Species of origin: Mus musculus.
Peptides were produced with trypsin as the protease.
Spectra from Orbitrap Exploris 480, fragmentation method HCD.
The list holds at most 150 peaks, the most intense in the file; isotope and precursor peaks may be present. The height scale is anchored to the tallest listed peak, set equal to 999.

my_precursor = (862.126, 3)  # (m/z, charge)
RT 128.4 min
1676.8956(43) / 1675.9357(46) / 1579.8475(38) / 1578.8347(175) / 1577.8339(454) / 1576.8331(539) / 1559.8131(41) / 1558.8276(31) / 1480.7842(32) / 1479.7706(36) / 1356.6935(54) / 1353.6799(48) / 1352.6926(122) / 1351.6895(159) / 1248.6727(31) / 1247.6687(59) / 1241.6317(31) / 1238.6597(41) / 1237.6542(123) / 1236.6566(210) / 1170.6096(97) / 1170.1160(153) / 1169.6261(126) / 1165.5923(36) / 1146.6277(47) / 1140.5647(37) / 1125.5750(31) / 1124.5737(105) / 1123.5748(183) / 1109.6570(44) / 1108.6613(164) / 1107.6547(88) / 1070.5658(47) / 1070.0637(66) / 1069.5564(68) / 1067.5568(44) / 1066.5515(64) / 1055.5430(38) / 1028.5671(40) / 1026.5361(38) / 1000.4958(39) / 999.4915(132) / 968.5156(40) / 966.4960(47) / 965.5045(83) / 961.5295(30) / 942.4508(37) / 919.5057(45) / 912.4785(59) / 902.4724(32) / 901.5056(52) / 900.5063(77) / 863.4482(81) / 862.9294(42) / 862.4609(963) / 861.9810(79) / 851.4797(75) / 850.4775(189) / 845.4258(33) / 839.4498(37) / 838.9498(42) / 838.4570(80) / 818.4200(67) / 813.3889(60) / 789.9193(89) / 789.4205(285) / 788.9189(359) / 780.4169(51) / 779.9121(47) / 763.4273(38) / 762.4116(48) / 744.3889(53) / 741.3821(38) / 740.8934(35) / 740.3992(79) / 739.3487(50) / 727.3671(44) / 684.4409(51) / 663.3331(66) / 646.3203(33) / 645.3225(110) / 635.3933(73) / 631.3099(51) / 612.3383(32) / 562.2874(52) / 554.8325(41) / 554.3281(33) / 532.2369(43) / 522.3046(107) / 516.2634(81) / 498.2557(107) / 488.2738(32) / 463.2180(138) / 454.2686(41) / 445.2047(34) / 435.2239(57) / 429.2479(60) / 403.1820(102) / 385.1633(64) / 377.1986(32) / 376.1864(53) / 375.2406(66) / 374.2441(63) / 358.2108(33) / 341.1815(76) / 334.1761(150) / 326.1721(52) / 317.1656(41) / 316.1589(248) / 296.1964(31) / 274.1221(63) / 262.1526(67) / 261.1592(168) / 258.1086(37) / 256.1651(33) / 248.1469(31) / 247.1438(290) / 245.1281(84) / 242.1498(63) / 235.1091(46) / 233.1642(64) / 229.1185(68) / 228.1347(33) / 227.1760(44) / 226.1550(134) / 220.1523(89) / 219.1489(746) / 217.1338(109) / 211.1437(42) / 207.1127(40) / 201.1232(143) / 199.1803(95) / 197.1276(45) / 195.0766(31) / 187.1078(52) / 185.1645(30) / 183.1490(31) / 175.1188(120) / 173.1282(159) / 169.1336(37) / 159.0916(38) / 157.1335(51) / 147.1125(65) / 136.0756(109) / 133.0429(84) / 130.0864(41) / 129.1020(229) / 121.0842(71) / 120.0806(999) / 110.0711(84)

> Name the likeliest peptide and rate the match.
FVSISDLFVPKDLGTDSQIFISR (near certain)

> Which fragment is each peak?
120.0806 (immonium F) | 121.0842 (immonium F M+1) | 169.1336 (internal-VP-CO) | 173.1282 (internal-SI-CO) | 175.1188 (y1) | 187.1078 (internal-VS) | 197.1276 (internal-VP) | 201.1232 (internal-SI) | 219.1489 (a2) | 220.1523 (a2 M+1) | 226.1550 (internal-PK) | 229.1185 (internal-DL) | 233.1642 (internal-LF-CO) | 242.1498 (internal-QI) | 245.1281 (y2-NH3) | 247.1438 (b2) | 248.1469 (b2 M+1) | 261.1592 (internal-LF) | 262.1526 (y2) | 334.1761 (b3) | 341.1815 (internal-PKD) | 358.2108 (y3-NH3) | 374.2441 (internal-IFI) | 375.2406 (y3) | 376.1864 (internal-DLF) | 403.1820 (internal-SISD) | 429.2479 (b4-H2O) | 454.2686 (internal-PKDL) | 463.2180 (internal-SDLF) | 522.3046 (y4) | 562.2874 (y10++) | 612.3383 (internal-PKDLGT) | 631.3099 (b6-H2O) | 635.3933 (y5) | 740.3992 (y13++) | 744.3889 (b7-H2O) | 762.4116 (b7) | 779.9121 (y14-H2O++) | 780.4169 (y14-NH3++) | 788.9189 (y14++) | 789.4205 (y14++ M+1) | 789.9193 (y14++ M+2) | 838.4570 (y15++) | 850.4775 (y7) | 851.4797 (y7 M+1) | 902.4724 (b17-H2O++) | 965.5045 (y8) | 966.4960 (b18-H2O++) | 968.5156 (y17++) | 1066.5515 (y9) | 1067.5568 (y9 M+1) | 1069.5564 (y19++) | 1070.0637 (y19++ M+1) | 1070.5658 (y19++ M+2) | 1123.5748 (y10) | 1124.5737 (y10 M+1) | 1125.5750 (y10 M+2) | 1169.6261 (y21++) | 1236.6566 (y11) | 1237.6542 (y11 M+1) | 1238.6597 (y11 M+2) | 1351.6895 (y12) | 1352.6926 (y12 M+1) | 1479.7706 (y13) | 1480.7842 (y13 M+1) | 1558.8276 (y14-H2O) | 1559.8131 (y14-NH3) | 1576.8331 (y14) | 1577.8339 (y14 M+1) | 1578.8347 (y14 M+2) | 1579.8475 (y14 M+3)

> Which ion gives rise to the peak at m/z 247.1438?
The annotation at m/z 247.1438 is b2, which stands for the first 2 residues (FV), charge 1+.